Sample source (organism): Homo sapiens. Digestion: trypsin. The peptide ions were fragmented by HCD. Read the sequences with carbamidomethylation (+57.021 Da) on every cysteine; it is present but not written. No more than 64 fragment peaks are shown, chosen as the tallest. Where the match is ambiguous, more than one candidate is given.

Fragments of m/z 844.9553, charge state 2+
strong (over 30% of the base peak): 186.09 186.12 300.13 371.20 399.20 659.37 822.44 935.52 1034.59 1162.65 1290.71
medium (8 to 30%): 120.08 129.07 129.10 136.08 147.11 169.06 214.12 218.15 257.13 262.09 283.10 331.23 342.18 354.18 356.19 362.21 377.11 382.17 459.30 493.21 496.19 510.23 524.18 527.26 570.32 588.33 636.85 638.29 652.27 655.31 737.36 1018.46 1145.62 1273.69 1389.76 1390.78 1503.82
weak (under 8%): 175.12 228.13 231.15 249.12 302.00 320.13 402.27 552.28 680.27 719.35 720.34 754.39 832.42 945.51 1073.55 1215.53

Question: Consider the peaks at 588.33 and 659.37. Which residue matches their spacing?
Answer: For a gap of 71.04, the match is alanine (A), with residue mass 71.04.

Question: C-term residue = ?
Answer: That is lysine (K).

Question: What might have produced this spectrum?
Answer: GQNVQQVIYAT(fo)GALAK
Est. probability: 90%

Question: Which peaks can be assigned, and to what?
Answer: [(129.07, "int(GA)"), (129.10, "y1-H2O"), (136.08, "imm. Y"), (147.11, "y1"), (169.06, "b2-NH3"), (186.09, "b2"), (186.12, "int(NV-CO)"), (214.12, "int(NV)"), (218.15, "y2"), (228.13, "int(VQ)"), (257.13, "int(QQ)"), (283.10, "b3-NH3"), (300.13, "b3"), (331.23, "y3"), (342.18, "int(QNV)"), (356.19, "int(VQQ)"), (371.20, "a4"), (382.17, "b4-NH3"), (399.20, "b4"), (402.27, "y4"), (459.30, "y5"), (510.23, "b5-NH3"), (527.26, "b5"), (570.32, "y6-H2O"), (588.33, "y6"), (636.85, "y12-H2O²⁺"), (638.29, "b6-NH3"), (655.31, "b6"), (659.37, "y7"), (737.36, "b7-NH3"), (754.39, "b7"), (822.44, "y8"), (935.52, "y9"), (1034.59, "y10"), (1145.62, "y11-NH3"), (1162.65, "y11"), (1273.69, "y12-NH3"), (1290.71, "y12"), (1503.82, "y14")]

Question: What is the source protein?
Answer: Myosin-7 (MYH7, P12883), residues 414 to 429.